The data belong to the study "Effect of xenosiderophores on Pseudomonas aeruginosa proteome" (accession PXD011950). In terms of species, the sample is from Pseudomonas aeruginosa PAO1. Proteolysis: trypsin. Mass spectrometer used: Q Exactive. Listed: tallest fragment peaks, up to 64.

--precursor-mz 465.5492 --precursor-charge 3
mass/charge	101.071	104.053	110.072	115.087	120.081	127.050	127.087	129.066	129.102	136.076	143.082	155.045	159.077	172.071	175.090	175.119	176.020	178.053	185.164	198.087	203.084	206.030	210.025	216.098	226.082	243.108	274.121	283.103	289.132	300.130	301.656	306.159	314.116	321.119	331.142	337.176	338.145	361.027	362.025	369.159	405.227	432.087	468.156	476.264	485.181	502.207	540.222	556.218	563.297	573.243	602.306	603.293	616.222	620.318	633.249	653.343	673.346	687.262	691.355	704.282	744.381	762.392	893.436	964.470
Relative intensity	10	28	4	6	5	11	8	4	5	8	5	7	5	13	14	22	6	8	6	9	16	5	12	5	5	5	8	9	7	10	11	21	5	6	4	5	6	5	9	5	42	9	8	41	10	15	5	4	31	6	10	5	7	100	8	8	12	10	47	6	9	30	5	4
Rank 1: GNQMAMAAGSAVMR - secure, 99%
Calculated monoisotopic mass: 1393.6265 Da | Precursor mass error: -0.5 ppm | Explained intensity: 80% | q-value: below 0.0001 | Source protein: L-2,4-diaminobutyrate:2-ketoglutarate 4-aminotransferase, PvdH (pvdH, Q9I168) | Measured neutral mass: 1393.626 Da
Peak labels: 620.318 is y6 | 691.355 is y7 | 405.227 is y3 | 476.264 is y4 | 563.297 is y5 | 762.392 is y8 | 104.053 is imm(M) | 175.119 is y1 | 306.159 is y2 | 203.084 is internal-MA | 502.207 is b5 | 175.090 is internal-MA-CO | 172.071 is b2 | 673.346 is y7-H2O | 301.656 is y6-H2O^2+ | 101.071 is imm(Q) | 602.306 is y6-H2O | 300.130 is b3 | 485.181 is b5-NH3 | 687.262 is b7-NH3 | 744.381 is y8-H2O | 198.087 is internal-AGS-H2O | 283.103 is b3-NH3 | 633.249 is b6 | 274.121 is internal-AMA | 289.132 is y2-NH3 | 155.045 is b2-NH3 | 616.222 is b6-NH3 | 704.282 is b7 | 115.087 is internal-AA-CO | 243.108 is internal-NQ | 603.293 is y6-NH3 | 143.082 is internal-AA | 337.176 is y7-H2O^2+ | 893.436 is y9 | 159.077 is internal-SA | 216.098 is internal-AGS | 964.470 is y10 | 129.066 is internal-AG | 331.142 is internal-QMA